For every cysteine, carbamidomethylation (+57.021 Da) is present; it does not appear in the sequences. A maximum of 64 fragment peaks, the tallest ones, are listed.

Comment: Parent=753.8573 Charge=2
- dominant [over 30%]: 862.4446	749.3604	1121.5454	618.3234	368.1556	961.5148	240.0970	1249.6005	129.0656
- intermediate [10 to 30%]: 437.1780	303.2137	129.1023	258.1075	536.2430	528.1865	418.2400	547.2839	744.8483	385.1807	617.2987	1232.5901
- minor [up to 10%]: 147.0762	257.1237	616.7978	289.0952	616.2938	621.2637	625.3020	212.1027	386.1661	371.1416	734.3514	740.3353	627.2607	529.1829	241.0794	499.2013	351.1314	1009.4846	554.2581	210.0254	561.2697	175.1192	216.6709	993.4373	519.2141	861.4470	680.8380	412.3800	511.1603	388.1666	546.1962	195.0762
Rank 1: EQQCVIMAEN[Deamidated]RK
Certainty: 0.99
Not ruled out: nothing close
Mods: deamidation on N10
Error: +2.3 ppm
Explained intensity: 76%
Backbone bonds with an ion: 9 of 11
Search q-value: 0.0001
Peak annotations:
| m/z | ion |
|---|---|
| 129.1023 | y1-H2O+ |
| 240.0970 | b2-H2O+ |
| 241.0794 | b2-NH3+ |
| 257.1237 | internal QQ |
| 258.1075 | b2+ |
| 289.0952 | internal QC |
| 303.2137 | y2+ |
| 368.1556 | b3-H2O+ |
| 386.1661 | b3+ |
| 388.1666 | internal QCV |
| 418.2400 | y3+ |
| 528.1865 | b4-H2O+ |
| 546.1962 | b4+ |
| 547.2839 | y4+ |
| 561.2697 | y9++ |
| 616.2938 | y10-H2O++ |
| 616.7978 | y10-NH3++ |
| 618.3234 | y5+ |
| 625.3020 | y10++ |
| 627.2607 | b5-H2O+ |
| 740.3353 | b6-H2O+ |
| 744.8483 | parent-H2O++ |
| 749.3604 | y6+ |
| 862.4446 | y7+ |
| 961.5148 | y8+ |
| 1121.5454 | y9+ |
| 1249.6005 | y10+ |

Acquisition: The sample material stems from Homo sapiens. Protein cleavage by trypsin. These spectra were measured on Q Exactive HF.